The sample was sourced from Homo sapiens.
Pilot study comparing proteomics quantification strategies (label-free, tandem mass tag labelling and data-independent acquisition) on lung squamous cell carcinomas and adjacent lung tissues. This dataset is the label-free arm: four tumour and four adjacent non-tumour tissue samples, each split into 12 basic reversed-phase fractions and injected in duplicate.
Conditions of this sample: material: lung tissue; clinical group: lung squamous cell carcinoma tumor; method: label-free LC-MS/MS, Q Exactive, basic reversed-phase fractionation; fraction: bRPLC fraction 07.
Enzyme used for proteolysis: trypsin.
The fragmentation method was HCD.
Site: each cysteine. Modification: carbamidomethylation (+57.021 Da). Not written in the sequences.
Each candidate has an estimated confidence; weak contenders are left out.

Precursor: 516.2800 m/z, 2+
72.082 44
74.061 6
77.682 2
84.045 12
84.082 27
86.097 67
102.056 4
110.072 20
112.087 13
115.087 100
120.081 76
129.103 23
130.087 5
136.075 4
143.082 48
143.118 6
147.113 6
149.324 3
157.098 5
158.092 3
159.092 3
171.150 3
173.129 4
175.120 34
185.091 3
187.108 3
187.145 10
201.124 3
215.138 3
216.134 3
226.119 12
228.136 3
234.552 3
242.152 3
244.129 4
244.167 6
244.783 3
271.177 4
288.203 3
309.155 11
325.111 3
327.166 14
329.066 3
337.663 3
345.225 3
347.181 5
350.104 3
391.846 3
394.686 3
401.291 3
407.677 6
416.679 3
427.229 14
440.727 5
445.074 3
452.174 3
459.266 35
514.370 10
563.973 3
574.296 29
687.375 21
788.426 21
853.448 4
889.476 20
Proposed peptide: [Carbamyl]-VTTLDNGLR
Estimated probability: 0.99
PTMs: carbamylation on the N-terminus; Mass error: +4.6 ppm; From protein: Mitochondrial-processing peptidase subunit alpha (PMPCA, Q10713); Protein's organism: Homo sapiens; Neutral mass: 1030.545 Da
Peak annotations: {"175.12": "y1", "288.20": "y2", "345.23": "y3", "459.27": "y4", "574.30": "y5", "687.38": "y6", "788.43": "y7", "889.48": "y8", "143.08": "b1", "244.13": "b2", "158.09": "y1-NH3", "271.18": "y2-NH3", "226.12": "b2-H2O", "327.17": "b3-H2O", "115.09": "a1", "216.13": "a2", "187.15": "internal TL-CO", "215.14": "internal TL", "72.08": "imm V", "74.06": "imm T", "86.10": "imm L/I", "112.09": "imm R-NH3"}